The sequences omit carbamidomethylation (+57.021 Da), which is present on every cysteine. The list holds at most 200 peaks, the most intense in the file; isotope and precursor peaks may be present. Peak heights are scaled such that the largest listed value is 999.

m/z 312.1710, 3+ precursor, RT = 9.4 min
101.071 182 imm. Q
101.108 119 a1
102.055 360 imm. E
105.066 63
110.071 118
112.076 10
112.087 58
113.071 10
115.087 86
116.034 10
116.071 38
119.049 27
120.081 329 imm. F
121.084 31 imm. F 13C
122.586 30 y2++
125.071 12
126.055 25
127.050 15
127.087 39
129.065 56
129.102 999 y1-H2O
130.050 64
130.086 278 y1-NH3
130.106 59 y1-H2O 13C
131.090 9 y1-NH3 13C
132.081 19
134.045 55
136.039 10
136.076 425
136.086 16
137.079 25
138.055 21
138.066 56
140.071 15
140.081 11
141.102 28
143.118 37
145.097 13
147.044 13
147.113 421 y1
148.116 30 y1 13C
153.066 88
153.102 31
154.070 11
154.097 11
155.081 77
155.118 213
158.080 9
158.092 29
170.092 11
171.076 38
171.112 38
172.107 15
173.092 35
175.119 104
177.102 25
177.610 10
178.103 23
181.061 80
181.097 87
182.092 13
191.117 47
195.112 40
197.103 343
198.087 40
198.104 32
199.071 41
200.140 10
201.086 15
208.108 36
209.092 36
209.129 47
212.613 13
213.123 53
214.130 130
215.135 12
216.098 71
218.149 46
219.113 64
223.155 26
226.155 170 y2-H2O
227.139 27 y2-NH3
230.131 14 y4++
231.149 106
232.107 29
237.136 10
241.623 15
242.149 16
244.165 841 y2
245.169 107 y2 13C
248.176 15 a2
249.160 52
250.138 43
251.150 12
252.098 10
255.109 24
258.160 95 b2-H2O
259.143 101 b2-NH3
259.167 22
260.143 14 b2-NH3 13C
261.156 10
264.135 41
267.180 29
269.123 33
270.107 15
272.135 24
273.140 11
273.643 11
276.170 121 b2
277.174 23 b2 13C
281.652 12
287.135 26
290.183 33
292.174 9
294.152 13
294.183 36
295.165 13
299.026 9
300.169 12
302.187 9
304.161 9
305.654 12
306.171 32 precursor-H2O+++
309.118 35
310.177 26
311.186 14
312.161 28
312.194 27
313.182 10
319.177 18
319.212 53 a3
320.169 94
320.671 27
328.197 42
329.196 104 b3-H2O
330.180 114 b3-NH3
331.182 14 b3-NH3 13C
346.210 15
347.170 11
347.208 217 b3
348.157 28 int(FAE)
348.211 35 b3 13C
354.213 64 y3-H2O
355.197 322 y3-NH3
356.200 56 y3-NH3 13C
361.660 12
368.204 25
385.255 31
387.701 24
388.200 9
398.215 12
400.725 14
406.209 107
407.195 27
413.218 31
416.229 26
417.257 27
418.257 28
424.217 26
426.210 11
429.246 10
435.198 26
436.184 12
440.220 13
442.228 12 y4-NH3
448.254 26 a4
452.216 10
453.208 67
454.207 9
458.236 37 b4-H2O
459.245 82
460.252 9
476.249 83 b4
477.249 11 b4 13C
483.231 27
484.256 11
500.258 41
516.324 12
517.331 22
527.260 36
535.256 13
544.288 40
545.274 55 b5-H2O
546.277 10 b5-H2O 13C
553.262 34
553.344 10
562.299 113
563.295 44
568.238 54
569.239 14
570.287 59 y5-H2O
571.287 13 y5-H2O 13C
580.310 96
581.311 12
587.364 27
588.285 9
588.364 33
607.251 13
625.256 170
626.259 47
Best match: KFAESQPK
Confidence in the match: 98%
Precursor error: -0.9 ppm | Backbone bonds with an ion: 5 of 7 | Protein match: Elongation factor 1-gamma (Eef1g, Q9D8N0) | Position in protein: 220-227 | Taxon: Mus musculus | Observed mass: 933.491 Da | Order not fixed by the main ion series: K1-F2, S5-Q6

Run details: Organism(s): Mus musculus. This study looks for mouse intestinal crypt proteins that bind the circular RNA circDmbt1. Crypt protein extracts were pulled down with a biotin-labelled circDmbt1 probe or a control probe and analysed by mass spectrometry. Experimental condition: material: intestinal crypt protein extract; treatment: circDmbt1 RNA probe pull-down; extract: biotin RNA probe pull-down eluate. For digestion, trypsin was used. Mass spectrometer: Q Exactive. Fragmentation method: HCD.